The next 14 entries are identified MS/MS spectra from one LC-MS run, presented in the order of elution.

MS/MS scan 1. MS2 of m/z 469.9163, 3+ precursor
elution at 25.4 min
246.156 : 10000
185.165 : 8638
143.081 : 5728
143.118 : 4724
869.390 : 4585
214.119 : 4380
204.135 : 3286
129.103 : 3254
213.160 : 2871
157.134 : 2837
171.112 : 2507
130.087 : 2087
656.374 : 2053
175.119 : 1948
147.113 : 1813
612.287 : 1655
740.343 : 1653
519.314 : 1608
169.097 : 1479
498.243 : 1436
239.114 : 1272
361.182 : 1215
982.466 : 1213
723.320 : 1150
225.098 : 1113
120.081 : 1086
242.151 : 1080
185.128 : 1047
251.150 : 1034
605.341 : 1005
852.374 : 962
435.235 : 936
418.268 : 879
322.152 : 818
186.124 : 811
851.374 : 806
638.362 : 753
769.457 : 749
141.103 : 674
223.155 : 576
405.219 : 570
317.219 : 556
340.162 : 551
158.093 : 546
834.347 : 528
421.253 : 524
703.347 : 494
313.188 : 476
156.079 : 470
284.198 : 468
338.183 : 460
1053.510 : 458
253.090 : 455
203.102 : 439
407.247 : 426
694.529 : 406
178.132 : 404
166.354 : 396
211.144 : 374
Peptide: IVAAAIEQNHDAR, probability 99%
PTMs: none
Share of listed intensity explained: 64%
Protein: Proline--tRNA ligase (proS, B4F249)
Taxon: Proteus mirabilis
Measured neutral mass: 1406.727 Da
Peaks accounted for: 143.081 -> internal-AA, 143.118 -> internal-VA-CO, 157.134 -> internal-AI-CO, 158.093 -> y1-NH3, 171.112 -> internal-VA, 175.119 -> y1, 185.128 -> internal-AI, 185.165 -> a2, 213.160 -> b2, 214.119 -> internal-AAA, 242.151 -> internal-VAA, 246.156 -> y2, 284.198 -> b3, 313.188 -> internal-VAAA, 361.182 -> y3, 498.243 -> y4, 612.287 -> y5, 723.320 -> y6-NH3, 740.343 -> y6, 851.374 -> y7-H2O, 852.374 -> y7-NH3, 869.390 -> y7, 982.466 -> y8, 1053.510 -> y9

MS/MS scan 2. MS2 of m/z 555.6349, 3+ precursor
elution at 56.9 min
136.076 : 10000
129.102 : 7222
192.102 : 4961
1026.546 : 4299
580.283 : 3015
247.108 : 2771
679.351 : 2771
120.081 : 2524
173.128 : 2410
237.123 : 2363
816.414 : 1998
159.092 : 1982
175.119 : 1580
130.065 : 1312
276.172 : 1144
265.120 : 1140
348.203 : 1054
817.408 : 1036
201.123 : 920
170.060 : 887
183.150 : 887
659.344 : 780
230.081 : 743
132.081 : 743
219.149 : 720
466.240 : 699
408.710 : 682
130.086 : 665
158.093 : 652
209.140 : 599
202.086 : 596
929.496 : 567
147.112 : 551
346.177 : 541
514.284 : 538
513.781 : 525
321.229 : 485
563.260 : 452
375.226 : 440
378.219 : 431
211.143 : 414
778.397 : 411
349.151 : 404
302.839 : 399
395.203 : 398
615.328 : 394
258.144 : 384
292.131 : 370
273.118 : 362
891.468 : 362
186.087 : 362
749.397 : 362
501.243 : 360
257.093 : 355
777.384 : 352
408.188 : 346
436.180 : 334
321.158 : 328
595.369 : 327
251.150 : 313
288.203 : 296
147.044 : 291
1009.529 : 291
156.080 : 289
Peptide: YTVFKPLHVNAGYR, probability 99%
PTMs: none
Share of listed intensity explained: 60%
Protein: Exported protein (PMI1739, B4EZ36)
Taxon: Proteus mirabilis
Measured neutral mass: 1663.883 Da
Peaks accounted for: 120.081 -> immonium F, 136.076 -> immonium Y, 158.093 -> y1-NH3, 173.128 -> internal-TV-CO, 175.119 -> y1, 183.150 -> internal-PL-CO, 186.087 -> internal-NA, 201.123 -> internal-TV, 211.143 -> internal-PL, 237.123 -> a2, 247.108 -> b2-H2O, 251.150 -> internal-LH, 265.120 -> b2, 276.172 -> internal-FK, 292.131 -> internal-AGY, 321.158 -> y2-NH3, 346.177 -> b3-H2O, 348.203 -> internal-PLH, 395.203 -> y3, 408.710 -> y7^2, 466.240 -> y4, 513.781 -> y9^2, 514.284 -> y9^2+i, 563.260 -> y5-NH3, 580.283 -> y5, 679.351 -> y6, 816.414 -> y7, 929.496 -> y8, 1009.529 -> y9-NH3, 1026.546 -> y9

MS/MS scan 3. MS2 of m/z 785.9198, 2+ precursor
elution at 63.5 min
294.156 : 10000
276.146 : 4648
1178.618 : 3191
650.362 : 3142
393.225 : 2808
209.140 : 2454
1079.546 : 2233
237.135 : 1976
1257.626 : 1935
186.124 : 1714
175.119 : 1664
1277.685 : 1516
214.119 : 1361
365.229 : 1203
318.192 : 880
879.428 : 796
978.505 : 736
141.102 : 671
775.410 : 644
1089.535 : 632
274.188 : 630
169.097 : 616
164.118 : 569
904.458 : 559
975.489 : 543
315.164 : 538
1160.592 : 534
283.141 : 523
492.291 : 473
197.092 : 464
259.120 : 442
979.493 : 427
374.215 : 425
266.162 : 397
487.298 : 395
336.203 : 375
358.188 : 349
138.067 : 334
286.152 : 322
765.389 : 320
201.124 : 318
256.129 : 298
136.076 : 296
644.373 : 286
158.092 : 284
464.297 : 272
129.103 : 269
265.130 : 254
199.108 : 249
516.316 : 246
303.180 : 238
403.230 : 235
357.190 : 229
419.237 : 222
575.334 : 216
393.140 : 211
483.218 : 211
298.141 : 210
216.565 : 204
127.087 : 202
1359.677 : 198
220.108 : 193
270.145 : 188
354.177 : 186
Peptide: GVHVVTVNDYLAQR, probability 99%
PTMs: none
Share of listed intensity explained: 71%
Protein: Protein translocase subunit SecA (secA, B4F102)
Taxon: Proteus mirabilis
Measured neutral mass: 1569.825 Da
Peaks accounted for: 129.103 -> a2, 136.076 -> immonium Y, 158.092 -> y1-NH3, 175.119 -> y1, 201.124 -> internal-VT, 209.140 -> internal-VH-CO, 237.135 -> internal-VH, 266.162 -> a3, 276.146 -> b3-H2O, 286.152 -> y2-NH3, 294.156 -> b3, 303.180 -> y2, 336.203 -> internal-VHV, 357.190 -> y3-NH3, 365.229 -> a4, 374.215 -> y3, 393.140 -> internal-NDY, 393.225 -> b4, 464.297 -> a5, 487.298 -> y4, 492.291 -> b5, 575.334 -> b6-H2O, 650.362 -> y5, 765.389 -> y6, 879.428 -> y7, 904.458 -> b9-NH3, 978.505 -> y8, 1079.546 -> y9, 1178.618 -> y10, 1277.685 -> y11
Likely also present: NVTPANAEMQIEVR, 2+, precursor 786.40. Ions: 214.119 -> b2, 274.188 -> y2, 315.164 -> b3, 403.230 -> y3, 516.316 -> y4, 644.373 -> y5, 775.410 -> y6, 975.489 -> y8, 1089.535 -> y9, 1257.626 -> y11

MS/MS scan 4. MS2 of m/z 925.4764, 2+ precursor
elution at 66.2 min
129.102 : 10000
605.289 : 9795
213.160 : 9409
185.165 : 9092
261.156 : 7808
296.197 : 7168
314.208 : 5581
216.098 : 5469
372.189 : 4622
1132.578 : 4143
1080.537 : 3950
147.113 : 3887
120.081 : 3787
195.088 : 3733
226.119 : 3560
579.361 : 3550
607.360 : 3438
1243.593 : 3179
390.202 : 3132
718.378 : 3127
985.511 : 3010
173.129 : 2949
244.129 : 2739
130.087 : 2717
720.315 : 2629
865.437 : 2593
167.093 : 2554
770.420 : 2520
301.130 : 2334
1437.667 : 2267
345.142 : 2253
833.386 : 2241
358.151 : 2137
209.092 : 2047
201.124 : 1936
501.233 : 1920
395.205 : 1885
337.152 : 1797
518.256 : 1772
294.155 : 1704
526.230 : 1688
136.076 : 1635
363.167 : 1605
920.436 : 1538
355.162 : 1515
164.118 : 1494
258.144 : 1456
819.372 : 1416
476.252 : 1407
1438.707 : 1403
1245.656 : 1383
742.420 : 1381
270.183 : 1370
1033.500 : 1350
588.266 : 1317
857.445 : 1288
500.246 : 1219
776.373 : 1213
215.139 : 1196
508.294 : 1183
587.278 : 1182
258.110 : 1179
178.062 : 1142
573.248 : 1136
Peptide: VLTVGHYSQFISQENK, probability 99%
PTMs: none
Share of listed intensity explained: 86%
Protein: UDP-N-acetylmuramoyl-tripeptide--D-alanyl-D-alanine ligase (murF, B4F115)
Taxon: Proteus mirabilis
Measured neutral mass: 1848.938 Da
Peaks accounted for: 120.081 -> immonium F, 129.102 -> y1-H2O, 130.087 -> y1-NH3, 136.076 -> immonium Y, 147.113 -> y1, 167.093 -> internal-GH-CO, 173.129 -> internal-TV-CO, 185.165 -> a2, 195.088 -> internal-GH, 201.124 -> internal-TV, 213.160 -> b2, 215.139 -> internal-LT, 216.098 -> internal-SQ, 244.129 -> y2-NH3, 258.110 -> internal-QE, 258.144 -> internal-TVG, 261.156 -> y2, 294.155 -> internal-VGH, 296.197 -> b3-H2O, 301.130 -> internal-HY, 314.208 -> b3, 345.142 -> internal-SQE, 358.151 -> internal-GHY, 363.167 -> internal-SQF, 372.189 -> y3-H2O, 390.202 -> y3, 395.205 -> internal-TVGH, 476.252 -> internal-SQFI, 500.246 -> y4-H2O, 501.233 -> y4-NH3, 518.256 -> y4, 526.230 -> internal-YSQF, 579.361 -> a6, 587.278 -> y5-H2O, 588.266 -> y5-NH3, 605.289 -> y5, 607.360 -> b6, 718.378 -> y6, 742.420 -> a7, 770.420 -> b7, 857.445 -> b8, 865.437 -> y7, 985.511 -> b9, 1080.537 -> y9, 1132.578 -> b10, 1243.593 -> y10, 1245.656 -> b11, 1437.667 -> y12

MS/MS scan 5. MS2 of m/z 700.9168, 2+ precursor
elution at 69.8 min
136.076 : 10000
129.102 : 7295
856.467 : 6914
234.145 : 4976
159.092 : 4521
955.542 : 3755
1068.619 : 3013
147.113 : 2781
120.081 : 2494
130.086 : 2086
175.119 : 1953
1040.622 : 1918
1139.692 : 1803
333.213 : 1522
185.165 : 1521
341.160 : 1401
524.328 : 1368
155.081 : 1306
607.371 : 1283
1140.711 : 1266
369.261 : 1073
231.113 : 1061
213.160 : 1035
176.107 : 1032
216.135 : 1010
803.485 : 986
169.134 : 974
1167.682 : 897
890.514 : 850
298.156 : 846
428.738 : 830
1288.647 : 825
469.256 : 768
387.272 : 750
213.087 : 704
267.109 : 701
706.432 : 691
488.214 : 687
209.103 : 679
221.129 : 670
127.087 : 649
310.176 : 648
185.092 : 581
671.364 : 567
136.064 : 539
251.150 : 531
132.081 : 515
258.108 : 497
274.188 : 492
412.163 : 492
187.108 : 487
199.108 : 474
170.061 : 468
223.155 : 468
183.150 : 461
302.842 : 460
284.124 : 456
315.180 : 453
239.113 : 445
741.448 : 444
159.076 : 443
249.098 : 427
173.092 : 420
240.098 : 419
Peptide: LVRPFQDVLVSK, probability 99%
PTMs: none
Share of listed intensity explained: 50%
Protein: Glycine cleavage system transcriptional activator (gcvA, B4F2E9)
Taxon: Proteus mirabilis
Measured neutral mass: 1399.819 Da
Peaks accounted for: 120.081 -> immonium F, 129.102 -> y1-H2O, 130.086 -> y1-NH3, 147.113 -> y1, 185.165 -> a2, 213.160 -> b2, 216.135 -> y2-H2O, 234.145 -> y2, 333.213 -> y3, 369.261 -> b3, 428.738 -> b7^2, 488.214 -> internal-PFQD, 856.467 -> b7, 955.542 -> b8, 1040.622 -> a9, 1068.619 -> b9, 1139.692 -> a10, 1167.682 -> b10

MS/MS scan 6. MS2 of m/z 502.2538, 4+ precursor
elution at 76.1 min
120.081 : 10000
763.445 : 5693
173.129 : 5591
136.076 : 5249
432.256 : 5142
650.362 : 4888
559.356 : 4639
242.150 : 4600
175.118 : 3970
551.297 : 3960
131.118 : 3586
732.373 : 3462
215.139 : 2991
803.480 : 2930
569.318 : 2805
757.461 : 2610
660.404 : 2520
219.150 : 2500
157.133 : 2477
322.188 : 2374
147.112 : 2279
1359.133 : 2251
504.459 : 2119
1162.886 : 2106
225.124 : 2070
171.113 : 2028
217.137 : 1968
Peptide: IAHHMAEIEELYHSAVR, probability 90%
PTMs: none
Share of listed intensity explained: 30%
Protein: Biotin carboxylase (PMI3559, B4EWF1)
Taxon: Proteus mirabilis
Measured neutral mass: 2004.986 Da
Peaks accounted for: 136.076 -> immonium Y, 157.133 -> a2, 175.118 -> y1, 322.188 -> b3, 432.256 -> y4, 551.297 -> y5-H2O, 569.318 -> y5, 732.373 -> y6

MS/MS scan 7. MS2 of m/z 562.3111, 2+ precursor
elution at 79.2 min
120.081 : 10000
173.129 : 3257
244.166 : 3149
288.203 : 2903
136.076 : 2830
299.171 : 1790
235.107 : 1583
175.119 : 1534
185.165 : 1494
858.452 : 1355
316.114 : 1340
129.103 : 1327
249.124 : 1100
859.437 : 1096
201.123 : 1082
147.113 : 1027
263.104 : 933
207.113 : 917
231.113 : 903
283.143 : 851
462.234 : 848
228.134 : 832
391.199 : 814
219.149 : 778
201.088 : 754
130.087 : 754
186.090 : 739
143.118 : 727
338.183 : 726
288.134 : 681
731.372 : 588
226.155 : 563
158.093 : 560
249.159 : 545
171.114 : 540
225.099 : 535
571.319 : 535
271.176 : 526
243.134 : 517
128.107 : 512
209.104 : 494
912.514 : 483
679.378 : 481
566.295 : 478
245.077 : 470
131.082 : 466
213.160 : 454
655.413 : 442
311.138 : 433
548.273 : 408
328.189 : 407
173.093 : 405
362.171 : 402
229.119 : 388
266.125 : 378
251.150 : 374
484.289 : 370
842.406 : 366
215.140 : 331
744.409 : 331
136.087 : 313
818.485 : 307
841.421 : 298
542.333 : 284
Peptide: ASFYINAIPK, probability 99%
PTMs: none
Share of listed intensity explained: 40%
Protein: Exported carbon-nitrogen hydrolase (PMI2118, B4F1C8)
Taxon: Proteus mirabilis
Measured neutral mass: 1122.608 Da
Peaks accounted for: 120.081 -> immonium F, 129.103 -> y1-H2O, 130.087 -> y1-NH3, 131.082 -> a2, 136.076 -> immonium Y, 147.113 -> y1, 226.155 -> y2-H2O, 244.166 -> y2, 288.134 -> b3-H2O, 299.171 -> internal-INA, 391.199 -> internal-YIN, 462.234 -> internal-YINA, 542.333 -> y5, 655.413 -> y6, 818.485 -> y7
Likely also present: VLDLISHISK, 2+, precursor 562.84. Ions: 213.160 -> b2, 328.189 -> b3, 484.289 -> y4, 571.319 -> y5, 912.514 -> y8

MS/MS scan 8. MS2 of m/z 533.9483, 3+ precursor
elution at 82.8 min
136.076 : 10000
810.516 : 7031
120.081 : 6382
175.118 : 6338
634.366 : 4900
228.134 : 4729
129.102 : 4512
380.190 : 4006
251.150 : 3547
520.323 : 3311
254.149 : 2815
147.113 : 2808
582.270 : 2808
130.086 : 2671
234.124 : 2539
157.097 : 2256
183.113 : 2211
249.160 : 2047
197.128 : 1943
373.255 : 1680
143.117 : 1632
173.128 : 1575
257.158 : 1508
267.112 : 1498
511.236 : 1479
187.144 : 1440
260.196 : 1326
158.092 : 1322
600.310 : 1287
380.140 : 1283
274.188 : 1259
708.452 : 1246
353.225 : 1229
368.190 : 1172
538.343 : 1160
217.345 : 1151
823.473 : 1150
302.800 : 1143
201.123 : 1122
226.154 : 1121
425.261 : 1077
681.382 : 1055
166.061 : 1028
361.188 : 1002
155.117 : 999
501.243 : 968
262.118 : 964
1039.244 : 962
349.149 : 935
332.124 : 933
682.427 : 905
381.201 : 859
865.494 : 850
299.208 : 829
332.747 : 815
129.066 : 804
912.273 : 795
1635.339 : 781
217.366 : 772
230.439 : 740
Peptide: LHEMAPSSLNFVVR, probability 99%
PTMs: none
Share of listed intensity explained: 33%
Protein: Small-conductance mechanosensitive channel (PMI2038, B4F0Y1)
Taxon: Proteus mirabilis
Measured neutral mass: 1598.823 Da
Peaks accounted for: 120.081 -> immonium F, 158.092 -> y1-NH3, 175.118 -> y1, 251.150 -> b2, 257.158 -> y2-NH3, 274.188 -> y2, 332.124 -> internal-EMA, 361.188 -> internal-NFV, 373.255 -> y3, 380.190 -> b3, 511.236 -> b4, 520.323 -> y4, 582.270 -> b5, 634.366 -> y5

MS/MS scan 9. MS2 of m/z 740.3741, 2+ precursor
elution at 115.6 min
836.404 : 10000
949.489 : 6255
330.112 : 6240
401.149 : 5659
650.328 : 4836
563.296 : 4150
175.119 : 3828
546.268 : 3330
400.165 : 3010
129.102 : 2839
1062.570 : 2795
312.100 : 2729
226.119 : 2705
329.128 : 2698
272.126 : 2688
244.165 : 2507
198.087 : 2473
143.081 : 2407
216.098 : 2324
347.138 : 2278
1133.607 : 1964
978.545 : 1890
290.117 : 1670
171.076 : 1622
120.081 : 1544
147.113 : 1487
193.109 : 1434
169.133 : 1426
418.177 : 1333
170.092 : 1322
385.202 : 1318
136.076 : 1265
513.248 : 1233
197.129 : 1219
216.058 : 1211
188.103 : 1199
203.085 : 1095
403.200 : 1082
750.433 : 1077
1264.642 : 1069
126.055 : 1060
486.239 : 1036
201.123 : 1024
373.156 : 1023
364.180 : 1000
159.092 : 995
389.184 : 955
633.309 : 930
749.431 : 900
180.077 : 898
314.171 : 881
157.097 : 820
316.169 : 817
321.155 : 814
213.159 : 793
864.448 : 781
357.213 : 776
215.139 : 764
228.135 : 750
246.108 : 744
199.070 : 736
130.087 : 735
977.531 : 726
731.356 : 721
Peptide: QSMALIWSPQYR, probability 99%
PTMs: none
Share of listed intensity explained: 65%
Protein: MFS-family transporter (PMI0164, B4EUA2)
Taxon: Proteus mirabilis
Measured neutral mass: 1478.734 Da
Peaks accounted for: 136.076 -> immonium Y, 159.092 -> immonium W, 175.119 -> y1, 188.103 -> a2, 198.087 -> b2-H2O, 199.070 -> b2-NH3, 203.085 -> internal-MA, 216.098 -> b2, 226.119 -> internal-PQ, 290.117 -> internal-SMA, 316.169 -> internal-MAL, 321.155 -> y2-NH3, 329.128 -> b3-H2O, 330.112 -> b3-NH3, 347.138 -> b3, 389.184 -> internal-PQY, 400.165 -> b4-H2O, 401.149 -> b4-NH3, 403.200 -> internal-SMAL, 418.177 -> b4, 513.248 -> b5-H2O, 546.268 -> y4-NH3, 563.296 -> y4, 633.309 -> y5-NH3, 650.328 -> y5, 731.356 -> p-H2O^2, 836.404 -> y6, 949.489 -> y7, 1062.570 -> y8, 1133.607 -> y9, 1264.642 -> y10

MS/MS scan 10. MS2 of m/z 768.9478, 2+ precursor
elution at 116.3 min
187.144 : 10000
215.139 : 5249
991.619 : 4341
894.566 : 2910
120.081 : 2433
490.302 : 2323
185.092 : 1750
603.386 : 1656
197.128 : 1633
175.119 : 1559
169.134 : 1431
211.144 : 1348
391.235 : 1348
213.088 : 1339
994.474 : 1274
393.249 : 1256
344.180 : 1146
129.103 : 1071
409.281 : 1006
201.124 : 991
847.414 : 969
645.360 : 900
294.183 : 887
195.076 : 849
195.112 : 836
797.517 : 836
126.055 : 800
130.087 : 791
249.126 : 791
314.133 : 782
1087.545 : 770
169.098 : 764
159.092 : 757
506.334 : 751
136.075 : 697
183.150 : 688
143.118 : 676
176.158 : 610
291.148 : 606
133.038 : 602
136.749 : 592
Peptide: TLETTPPPVVLLEK, probability 90%
PTMs: none
Share of listed intensity explained: 61%
Protein: Phage membrane protein (PMI0488, B4ESM4)
Taxon: Proteus mirabilis
Measured neutral mass: 1535.881 Da
Peaks accounted for: 129.103 -> y1-H2O, 130.087 -> y1-NH3, 187.144 -> a2, 195.112 -> internal-PP, 197.128 -> b2-H2O, 215.139 -> b2, 294.183 -> internal-PPV, 344.180 -> b3, 391.235 -> internal-PPPV, 393.249 -> internal-PPVV, 409.281 -> internal-PVVL, 490.302 -> internal-PPPVV, 506.334 -> internal-PPVVL, 603.386 -> internal-PPPVVL, 797.517 -> y7, 894.566 -> y8, 991.619 -> y9

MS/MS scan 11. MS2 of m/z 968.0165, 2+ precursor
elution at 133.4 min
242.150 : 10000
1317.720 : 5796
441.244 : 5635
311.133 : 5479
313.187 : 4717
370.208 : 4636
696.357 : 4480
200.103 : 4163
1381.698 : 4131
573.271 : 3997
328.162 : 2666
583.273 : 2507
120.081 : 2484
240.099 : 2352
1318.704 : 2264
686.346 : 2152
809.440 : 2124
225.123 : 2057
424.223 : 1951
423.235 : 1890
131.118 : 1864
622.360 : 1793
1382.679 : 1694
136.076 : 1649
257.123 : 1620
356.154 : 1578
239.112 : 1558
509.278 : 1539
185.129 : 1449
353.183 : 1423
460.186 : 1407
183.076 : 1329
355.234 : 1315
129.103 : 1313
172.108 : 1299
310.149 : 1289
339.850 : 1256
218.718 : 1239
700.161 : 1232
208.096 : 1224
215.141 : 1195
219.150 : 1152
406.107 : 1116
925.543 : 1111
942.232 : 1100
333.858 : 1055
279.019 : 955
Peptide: IQQALPSM[Oxidation]GALILSDYAK, probability 90%
PTMs: oxidation on M8
Share of listed intensity explained: 52%
Protein: Bifunctional protein HldE (hldE, B4EW46)
Taxon: Proteus mirabilis
Measured neutral mass: 1934.018 Da
Peaks accounted for: 129.103 -> y1-H2O, 136.076 -> immonium Y, 225.123 -> b2-NH3, 242.150 -> b2, 313.187 -> internal-QAL, 328.162 -> internal-QQA, 353.183 -> b3-NH3, 355.234 -> internal-GALI, 370.208 -> b3, 423.235 -> b4-H2O, 424.223 -> b4-NH3, 441.244 -> b4, 460.186 -> internal-PSM[Oxidation]GA, 573.271 -> internal-PSM[Oxidation]GAL, 583.273 -> y5, 696.357 -> y6, 809.440 -> y7, 1381.698 -> y13

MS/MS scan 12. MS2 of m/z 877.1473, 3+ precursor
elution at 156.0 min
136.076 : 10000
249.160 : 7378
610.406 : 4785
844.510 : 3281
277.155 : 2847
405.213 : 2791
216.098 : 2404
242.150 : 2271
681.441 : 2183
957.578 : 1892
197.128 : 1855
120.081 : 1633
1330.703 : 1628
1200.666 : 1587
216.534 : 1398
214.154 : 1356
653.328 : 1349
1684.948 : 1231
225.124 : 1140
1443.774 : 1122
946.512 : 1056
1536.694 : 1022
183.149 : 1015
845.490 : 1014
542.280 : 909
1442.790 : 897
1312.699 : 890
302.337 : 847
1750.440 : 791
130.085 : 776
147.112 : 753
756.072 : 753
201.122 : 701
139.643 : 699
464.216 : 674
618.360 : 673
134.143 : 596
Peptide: YIQLNTNVLQIENELYAPIRPK, probability 90%
PTMs: none
Share of listed intensity explained: 69%
Protein: Glutamate--cysteine ligase (gshA, B4EUV9)
Taxon: Proteus mirabilis
Measured neutral mass: 2628.420 Da
Peaks accounted for: 130.085 -> y1-NH3, 136.076 -> immonium Y, 147.112 -> y1, 214.154 -> internal-IQ-CO, 216.098 -> internal-NT, 242.150 -> internal-IQ, 249.160 -> a2, 277.155 -> b2, 405.213 -> b3, 610.406 -> y5, 681.441 -> y6, 844.510 -> y7, 946.512 -> b8, 957.578 -> y8, 1200.666 -> y10, 1312.699 -> y11-NH3, 1442.790 -> y12

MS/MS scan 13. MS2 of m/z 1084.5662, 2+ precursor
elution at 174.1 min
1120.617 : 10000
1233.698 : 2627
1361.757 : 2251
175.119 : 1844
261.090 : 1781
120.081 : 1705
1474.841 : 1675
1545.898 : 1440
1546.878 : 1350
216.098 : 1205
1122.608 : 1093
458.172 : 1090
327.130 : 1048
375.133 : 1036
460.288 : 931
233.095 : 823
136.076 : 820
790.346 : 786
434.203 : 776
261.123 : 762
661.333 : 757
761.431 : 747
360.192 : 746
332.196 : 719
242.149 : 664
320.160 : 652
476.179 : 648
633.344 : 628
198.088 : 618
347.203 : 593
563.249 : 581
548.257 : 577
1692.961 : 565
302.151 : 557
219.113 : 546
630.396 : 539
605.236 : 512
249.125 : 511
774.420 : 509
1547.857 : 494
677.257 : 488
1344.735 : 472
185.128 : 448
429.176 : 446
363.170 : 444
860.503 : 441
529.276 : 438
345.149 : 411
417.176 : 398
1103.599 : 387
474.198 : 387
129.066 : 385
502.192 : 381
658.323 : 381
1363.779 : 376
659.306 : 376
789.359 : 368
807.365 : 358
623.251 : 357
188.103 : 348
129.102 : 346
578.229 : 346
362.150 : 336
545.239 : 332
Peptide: MENTFALQIPYVMGIIATR, probability 99%
PTMs: none
Share of listed intensity explained: 80%
Protein: Cytochrome D ubiquinol oxidase subunit I (cydA, B4ESR3)
Taxon: Proteus mirabilis
Measured neutral mass: 2167.118 Da
Peaks accounted for: 120.081 -> immonium F, 136.076 -> immonium Y, 175.119 -> y1, 185.128 -> internal-AL, 188.103 -> internal-NT-CO, 198.088 -> internal-NT-H2O, 216.098 -> internal-NT, 219.113 -> internal-FA, 233.095 -> a2, 242.149 -> internal-LQ, 249.125 -> internal-TF, 261.090 -> b2, 261.123 -> internal-PY, 302.151 -> internal-MGI, 320.160 -> internal-TFA, 332.196 -> internal-FAL, 347.203 -> y3, 360.192 -> internal-PYV, 375.133 -> b3, 434.203 -> internal-NTFA, 458.172 -> b4-H2O, 460.288 -> y4, 476.179 -> b4, 548.257 -> internal-PYVMG, 605.236 -> b5-H2O, 623.251 -> b5, 630.396 -> y6, 661.333 -> internal-PYVMGI, 677.257 -> b6-NH3, 761.431 -> y7, 789.359 -> b7-H2O, 790.346 -> b7-NH3, 807.365 -> b7, 860.503 -> y8, 1103.599 -> y10-NH3, 1120.617 -> y10, 1233.698 -> y11, 1344.735 -> y12-NH3, 1361.757 -> y12, 1474.841 -> y13, 1545.898 -> y14, 1692.961 -> y15

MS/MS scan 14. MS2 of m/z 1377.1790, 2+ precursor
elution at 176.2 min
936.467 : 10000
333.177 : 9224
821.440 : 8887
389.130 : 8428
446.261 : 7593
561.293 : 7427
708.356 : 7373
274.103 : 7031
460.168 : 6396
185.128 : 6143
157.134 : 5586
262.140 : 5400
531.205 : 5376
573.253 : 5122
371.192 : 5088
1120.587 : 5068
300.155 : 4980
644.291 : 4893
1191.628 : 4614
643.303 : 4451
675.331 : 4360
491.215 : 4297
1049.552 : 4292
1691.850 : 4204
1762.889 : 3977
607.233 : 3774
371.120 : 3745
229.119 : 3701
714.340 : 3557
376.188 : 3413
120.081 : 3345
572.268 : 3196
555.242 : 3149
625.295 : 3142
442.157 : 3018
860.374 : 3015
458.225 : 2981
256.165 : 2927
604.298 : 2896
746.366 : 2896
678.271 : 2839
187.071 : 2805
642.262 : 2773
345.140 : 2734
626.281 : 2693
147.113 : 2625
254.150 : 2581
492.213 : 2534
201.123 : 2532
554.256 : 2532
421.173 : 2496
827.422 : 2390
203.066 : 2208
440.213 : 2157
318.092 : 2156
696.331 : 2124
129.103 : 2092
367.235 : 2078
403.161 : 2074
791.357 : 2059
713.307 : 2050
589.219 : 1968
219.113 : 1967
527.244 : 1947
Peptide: AIADSDAFSIAGGGDTLAAIDLFDIADK, probability 99%
PTMs: none
Share of listed intensity explained: 70%
Protein: Phosphoglycerate kinase (pgk, B4EUH8)
Taxon: Proteus mirabilis
Measured neutral mass: 2752.343 Da
Peaks accounted for: 120.081 -> immonium F, 129.103 -> y1-H2O, 147.113 -> y1, 157.134 -> a2, 185.128 -> b2, 187.071 -> internal-AD, 201.123 -> internal-SI, 203.066 -> internal-DS, 219.113 -> internal-AF, 229.119 -> internal-ID, 256.165 -> b3, 262.140 -> y2, 274.103 -> internal-ADS, 300.155 -> internal-IAD, 318.092 -> internal-DSD, 333.177 -> y3, 371.192 -> b4, 376.188 -> internal-DLF, 389.130 -> internal-ADSD, 421.173 -> internal-SDAF, 440.213 -> b5-H2O, 446.261 -> y4, 458.225 -> b5, 491.215 -> internal-DLFD, 555.242 -> b6-H2O, 561.293 -> y5, 573.253 -> b6, 626.281 -> b7-H2O, 644.291 -> b7, 708.356 -> y6, 791.357 -> b8, 821.440 -> y7, 860.374 -> b9-H2O, 936.467 -> y8, 1049.552 -> y9, 1120.587 -> y10, 1191.628 -> y11, 1691.850 -> y17, 1762.889 -> y18

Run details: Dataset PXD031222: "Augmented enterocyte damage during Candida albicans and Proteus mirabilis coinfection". The study covers Candida albicans and Proteus mirabilis HI4320. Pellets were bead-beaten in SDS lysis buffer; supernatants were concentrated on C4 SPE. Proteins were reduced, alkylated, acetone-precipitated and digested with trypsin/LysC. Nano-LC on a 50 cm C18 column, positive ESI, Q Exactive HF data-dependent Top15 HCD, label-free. Sample conditions: strain: HI4320; medium: KBM cell culture medium; treatment: none (unconditioned medium); time: 5 h. The proteins were cleaved with trypsin. Measured on Q Exactive HF.